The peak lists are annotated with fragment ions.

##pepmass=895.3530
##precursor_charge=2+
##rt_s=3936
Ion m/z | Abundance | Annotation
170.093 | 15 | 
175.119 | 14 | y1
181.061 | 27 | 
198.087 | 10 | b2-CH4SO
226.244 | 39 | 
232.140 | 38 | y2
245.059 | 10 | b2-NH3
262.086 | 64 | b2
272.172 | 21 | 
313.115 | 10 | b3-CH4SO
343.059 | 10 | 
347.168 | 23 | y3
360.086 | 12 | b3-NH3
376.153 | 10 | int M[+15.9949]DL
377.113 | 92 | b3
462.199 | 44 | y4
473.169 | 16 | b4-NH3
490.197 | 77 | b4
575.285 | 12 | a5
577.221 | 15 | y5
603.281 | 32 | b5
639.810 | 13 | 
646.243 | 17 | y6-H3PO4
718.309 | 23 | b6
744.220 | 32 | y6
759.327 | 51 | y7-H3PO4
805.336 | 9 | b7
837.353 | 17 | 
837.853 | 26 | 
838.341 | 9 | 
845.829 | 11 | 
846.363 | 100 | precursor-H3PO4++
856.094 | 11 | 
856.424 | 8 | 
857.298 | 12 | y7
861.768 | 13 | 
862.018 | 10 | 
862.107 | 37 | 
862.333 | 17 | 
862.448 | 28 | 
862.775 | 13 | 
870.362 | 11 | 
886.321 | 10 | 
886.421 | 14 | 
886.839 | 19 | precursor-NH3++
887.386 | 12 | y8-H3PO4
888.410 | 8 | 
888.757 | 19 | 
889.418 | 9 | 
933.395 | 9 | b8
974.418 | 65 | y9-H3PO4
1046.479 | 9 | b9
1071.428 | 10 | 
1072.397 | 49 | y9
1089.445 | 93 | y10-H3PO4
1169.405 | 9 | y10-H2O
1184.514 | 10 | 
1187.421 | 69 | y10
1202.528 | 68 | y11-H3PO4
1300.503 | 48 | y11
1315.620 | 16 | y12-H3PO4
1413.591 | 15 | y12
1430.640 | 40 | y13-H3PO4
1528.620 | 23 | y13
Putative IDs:
- NM[+15.9949]DLLDSQLS[+79.9663]DDDGR (99%)
Modifications: oxidation on M2 and phosphorylation on S10
Precursor mass error: +2.3 ppm
Stretches of unproven order: N1-M2

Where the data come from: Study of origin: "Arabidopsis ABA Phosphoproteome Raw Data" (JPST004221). The sample material stems from Arabidopsis thaliana. Phosphopeptides enriched by HAMMOC (hydroxy acid-modified metal oxide chromatography); label-free quantification by data-dependent acquisition on a Q Exactive. The sample was digested using trypsin. Fragment spectra were generated by HCD and measured on Q Exactive.